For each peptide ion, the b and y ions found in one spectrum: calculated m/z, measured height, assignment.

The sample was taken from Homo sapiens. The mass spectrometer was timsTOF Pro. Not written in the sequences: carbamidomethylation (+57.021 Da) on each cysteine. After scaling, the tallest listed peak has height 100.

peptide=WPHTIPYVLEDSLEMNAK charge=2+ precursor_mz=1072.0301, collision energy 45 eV
1. 463.233 / 69.6 "y4"
2. 592.276 / 74.8 "y5"
3. 792.392 / 74.8 "y7"
4. 994.515 / 51.3 "b8"
5. 1248.614 / 100.0 "y11"

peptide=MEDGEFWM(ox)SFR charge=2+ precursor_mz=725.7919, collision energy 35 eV
1. 261.090 / 29.5 "b2"
2. 376.117 / 74.6 "b3"
3. 556.255 / 31.1 "y4"
4. 562.181 / 62.2 "b5"
5. 742.334 / 14.0 "y5"
6. 889.403 / 92.7 "y6"
7. 1075.467 / 33.2 "y8"
8. 1190.494 / 100.0 "y9"
9. 1319.536 / 37.3 "y10"

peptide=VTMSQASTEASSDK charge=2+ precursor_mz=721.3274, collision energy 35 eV
1. 262.140 / 36.8 "y2"
2. 419.196 / 31.9 "b4"
3. 436.204 / 53.7 "y4"
4. 507.241 / 30.2 "y5"
5. 547.254 / 29.1 "b5"
6. 618.292 / 18.2 "b6"
7. 636.284 / 48.4 "y6"
8. 737.331 / 44.6 "y7"
9. 806.371 / 38.9 "b8"
10. 824.363 / 100.0 "y8"
11. 895.400 / 29.5 "y9"
12. 935.414 / 18.6 "b9"
13. 1006.451 / 18.6 "b10"
14. 1023.459 / 69.5 "y10"
15. 1093.483 / 7.7 "b11"
16. 1110.491 / 30.9 "y11"
17. 1241.531 / 26.7 "y12"
18. 1342.579 / 25.3 "y13"

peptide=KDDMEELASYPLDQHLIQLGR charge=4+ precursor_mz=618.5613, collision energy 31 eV
1. 345.224 / 77.5 "y3"
2. 473.283 / 39.6 "y4"
3. 586.367 / 67.0 "y5"
4. 596.844 / 65.4 "y10²⁺"
5. 619.239 / 32.4 "b5"
6. 645.370 / 58.8 "y11²⁺"
7. 699.451 / 56.6 "y6"
8. 726.902 / 46.1 "y12²⁺"
9. 748.282 / 63.7 "b6"
10. 770.418 / 100.0 "y13²⁺"
11. 805.936 / 70.3 "y14²⁺"
12. 836.510 / 12.6 "y7"
13. 861.366 / 37.9 "b7"
14. 932.403 / 37.4 "b8"
15. 964.569 / 34.6 "y8"
16. 1019.435 / 34.6 "b9"
17. 1079.596 / 58.3 "y9"
18. 1192.680 / 37.9 "y10"

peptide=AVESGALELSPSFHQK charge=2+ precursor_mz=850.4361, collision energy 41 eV
1. 515.246 / 47.4 "b6"
2. 743.383 / 43.6 "y6"
3. 757.373 / 57.9 "b8"
4. 830.416 / 66.9 "y7"
5. 943.500 / 60.9 "y8"
6. 957.489 / 54.2 "b10"
7. 1072.542 / 100.0 "y9"
8. 1185.626 / 43.6 "y10"
9. 1400.717 / 10.5 "y13"

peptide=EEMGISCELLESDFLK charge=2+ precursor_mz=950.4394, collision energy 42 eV
1. 259.092 / 88.5 "b2"
2. 390.133 / 55.7 "b3"
3. 447.154 / 61.1 "b4"
4. 560.238 / 100.0 "b5"
5. 609.324 / 90.8 "y5"
6. 738.367 / 51.1 "y6"
7. 851.451 / 74.8 "y7"
8. 936.344 / 64.9 "b8"
9. 964.535 / 32.8 "y8"
10. 1049.428 / 51.9 "b9"
11. 1093.578 / 27.5 "y9"
12. 1162.512 / 25.2 "b10"
13. 1253.608 / 65.6 "y10"
14. 1340.640 / 69.5 "y11"

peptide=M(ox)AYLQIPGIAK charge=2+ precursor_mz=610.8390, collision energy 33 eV
1. 218.150 / 9.9 "y2"
2. 219.080 / 21.2 "b2"
3. 331.234 / 26.2 "y3"
4. 382.143 / 54.9 "b3"
5. 388.255 / 16.0 "y4"
6. 485.308 / 100.0 "y5"
7. 495.227 / 5.0 "b4"
8. 598.392 / 24.7 "y6"
9. 623.286 / 10.7 "b5"
10. 726.451 / 61.4 "y7"
11. 736.370 / 15.2 "b6"
12. 833.423 / 10.5 "b7"
13. 839.535 / 33.8 "y8"
14. 890.444 / 12.1 "b8"
15. 1002.598 / 19.9 "y9"
16. 1003.528 / 12.4 "b9"
17. 1073.635 / 9.4 "y10"

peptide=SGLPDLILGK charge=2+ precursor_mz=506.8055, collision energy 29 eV
1. 317.218 / 36.6 "y3"
2. 430.302 / 50.6 "y4"
3. 543.386 / 49.8 "y5"
4. 583.309 / 35.8 "b6"
5. 658.413 / 53.5 "y6"
6. 755.466 / 100.0 "y7"
7. 868.550 / 30.4 "y8"

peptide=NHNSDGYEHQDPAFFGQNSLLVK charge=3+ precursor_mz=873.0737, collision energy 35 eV
1. 252.109 / 65.1 "b2"
2. 359.265 / 33.9 "y3"
3. 366.152 / 46.9 "b3"
4. 453.184 / 34.4 "b4"
5. 527.702 / 60.4 "b9²⁺"
6. 559.381 / 28.6 "y5"
7. 568.211 / 37.0 "b5"
8. 591.732 / 89.6 "b10²⁺"
9. 649.245 / 52.1 "b11²⁺"
10. 660.869 / 60.9 "y12²⁺"
11. 673.424 / 48.4 "y6"
12. 733.290 / 100.0 "b13²⁺"
13. 782.412 / 60.4 "y14²⁺"
14. 788.296 / 31.2 "b7"
15. 806.824 / 35.9 "b14²⁺"
16. 858.504 / 56.2 "y8"
17. 880.358 / 4.7 "b15²⁺"
18. 908.869 / 76.6 "b16²⁺"
19. 917.338 / 90.1 "b8"
20. 972.898 / 60.9 "b17²⁺"
21. 1005.573 / 82.3 "y9"
22. 1025.505 / 78.7 "y18²⁺"
23. 1054.397 / 58.3 "b9"
24. 1073.436 / 35.9 "b19²⁺"
25. 1126.535 / 69.3 "y20²⁺"
26. 1129.978 / 60.9 "b20²⁺"
27. 1182.456 / 22.9 "b10"
28. 1183.556 / 50.5 "y21²⁺"
29. 1186.520 / 53.1 "b21²⁺"
30. 1297.483 / 45.8 "b11"
31. 1320.731 / 46.4 "y12"

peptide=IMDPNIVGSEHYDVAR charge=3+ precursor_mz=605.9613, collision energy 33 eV
1. 245.132 / 9.7 "b2"
2. 246.156 / 9.5 "y2"
3. 312.161 / 8.2 "y5²⁺"
4. 345.224 / 17.1 "y3"
5. 360.159 / 11.1 "b3"
6. 380.690 / 12.0 "y6²⁺"
7. 445.212 / 9.5 "y7²⁺"
8. 460.251 / 16.5 "y4"
9. 488.728 / 14.2 "y8²⁺"
10. 517.239 / 28.6 "y9²⁺"
11. 566.773 / 25.8 "y10²⁺"
12. 571.254 / 11.4 "b5"
13. 597.285 / 5.5 "b11²⁺"
14. 623.315 / 58.3 "y5"
15. 680.336 / 13.6 "y12²⁺"
16. 684.339 / 3.9 "b6"
17. 728.863 / 45.7 "y13²⁺"
18. 760.374 / 43.1 "y6"
19. 783.407 / 3.7 "b7"
20. 786.376 / 19.2 "y14²⁺"
21. 821.383 / 3.8 "b15²⁺"
22. 840.428 / 2.6 "b8"
23. 851.896 / 17.0 "y15²⁺"
24. 889.416 / 16.7 "y7"
25. 976.448 / 22.1 "y8"
26. 1033.470 / 100.0 "y9"
27. 1132.538 / 78.7 "y10"
28. 1245.622 / 9.7 "y11"
29. 1359.665 / 4.7 "y12"
30. 1456.718 / 4.4 "y13"